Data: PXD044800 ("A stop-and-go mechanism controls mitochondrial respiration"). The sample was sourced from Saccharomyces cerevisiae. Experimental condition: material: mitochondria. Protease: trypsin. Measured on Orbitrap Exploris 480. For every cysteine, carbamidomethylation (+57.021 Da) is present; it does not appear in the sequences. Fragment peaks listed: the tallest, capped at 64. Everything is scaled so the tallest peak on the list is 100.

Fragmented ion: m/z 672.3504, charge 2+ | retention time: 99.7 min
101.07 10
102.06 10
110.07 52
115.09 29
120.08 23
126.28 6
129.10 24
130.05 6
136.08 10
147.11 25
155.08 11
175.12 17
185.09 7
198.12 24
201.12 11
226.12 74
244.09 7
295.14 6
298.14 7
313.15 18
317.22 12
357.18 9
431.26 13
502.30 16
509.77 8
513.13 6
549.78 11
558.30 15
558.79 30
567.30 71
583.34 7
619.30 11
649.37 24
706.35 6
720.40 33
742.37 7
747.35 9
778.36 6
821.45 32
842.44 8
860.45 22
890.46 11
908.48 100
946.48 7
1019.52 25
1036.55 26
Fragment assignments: y1 147.11 | y3 317.22 | y4 431.26 | y5 502.30 | y6 649.37 | y7 720.40 | y8 821.45 | y9 908.48 | y10 1036.55 | y11++ 567.30 | y1-H2O 129.10 | y9-H2O 890.46 | y10-NH3 1019.52 | y10-H2O++ 509.77 | y11-H2O++ 558.30 | y11-NH3++ 558.79 | PQ-CO internal 198.12 | PQ internal 226.12 | PQS-H2O internal 295.14 | PQS internal 313.15 | Q immonium 101.07 | F immonium 120.08
Rank 1: [Gln->pyro-Glu]-QVPQSTAFANGLK (very strong, 99%)
Modified residues: cyclisation to pyroglutamate on the N-terminus
Formula: C60H94N16O19
Theoretical neutral mass: 1342.6881 Da
Precursor error: -1.4 ppm
Cleavages seen: 10 of 12
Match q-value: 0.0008
From protein: External NADH-ubiquinone oxidoreductase 2, mitochondrial (NDE2, Q07500)
Residues: 84-96
Species: Saccharomyces cerevisiae
Observed mass: 1342.686 Da
Order taken from the database: Q1-V2, G11-L12